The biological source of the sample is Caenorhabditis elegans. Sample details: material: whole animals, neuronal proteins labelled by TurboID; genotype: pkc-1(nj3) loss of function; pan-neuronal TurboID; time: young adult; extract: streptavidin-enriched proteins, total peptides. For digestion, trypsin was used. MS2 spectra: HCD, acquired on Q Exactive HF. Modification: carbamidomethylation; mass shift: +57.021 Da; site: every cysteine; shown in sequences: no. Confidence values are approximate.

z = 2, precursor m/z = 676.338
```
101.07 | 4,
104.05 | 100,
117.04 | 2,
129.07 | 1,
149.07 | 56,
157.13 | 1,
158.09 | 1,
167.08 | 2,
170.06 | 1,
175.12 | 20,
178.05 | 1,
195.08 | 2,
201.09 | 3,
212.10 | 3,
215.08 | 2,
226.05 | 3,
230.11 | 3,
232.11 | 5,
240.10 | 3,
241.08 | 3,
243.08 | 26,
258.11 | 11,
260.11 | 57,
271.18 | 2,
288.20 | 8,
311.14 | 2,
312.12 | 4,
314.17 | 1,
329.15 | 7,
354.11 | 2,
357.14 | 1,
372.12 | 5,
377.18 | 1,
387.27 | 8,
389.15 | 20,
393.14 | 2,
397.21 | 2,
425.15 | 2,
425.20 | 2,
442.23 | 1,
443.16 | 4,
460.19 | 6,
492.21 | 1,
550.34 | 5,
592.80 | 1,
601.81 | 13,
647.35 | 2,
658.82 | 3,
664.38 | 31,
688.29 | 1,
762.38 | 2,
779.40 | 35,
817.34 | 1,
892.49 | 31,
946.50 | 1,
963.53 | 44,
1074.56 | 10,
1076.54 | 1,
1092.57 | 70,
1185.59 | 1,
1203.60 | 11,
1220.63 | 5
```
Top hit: MQEALDNYVIR - confident, 99%
Modifications: none; Molecular formula: C58H94N16O19S; Theoretical neutral mass: 1350.6602 Da; Matched intensity: 86%; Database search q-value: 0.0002; Organism: Caenorhabditis elegans; Observed mass: 1350.661 Da; Order not shown by the fragments: none
Labelled peaks: 101.07 -> Q immonium, 104.05 -> M immonium, 158.09 -> y1-NH3, 175.12 -> y1, 201.09 -> int EA, 230.11 -> int QE-CO, 232.11 -> a2, 240.10 -> int QE-H2O, 243.08 -> b2-NH3, 258.11 -> int QE, 260.11 -> b2, 271.18 -> y2-NH3, 288.20 -> y2, 311.14 -> int QEA-H2O, 314.17 -> int EAL, 329.15 -> int QEA, 372.12 -> b3-NH3, 377.18 -> int NYV, 387.27 -> y3, 389.15 -> b3, 393.14 -> int DNY, 442.23 -> int QEAL, 443.16 -> b4-NH3, 460.19 -> b4, 492.21 -> int DNYV, 550.34 -> y4, 601.81 -> y10-H2O^2+, 647.35 -> y5-NH3, 664.38 -> y5, 688.29 -> b6, 762.38 -> y6-NH3, 779.40 -> y6, 892.49 -> y7, 946.50 -> y8-NH3, 963.53 -> y8, 1074.56 -> y9-H2O, 1092.57 -> y9, 1203.60 -> y10-NH3, 1220.63 -> y10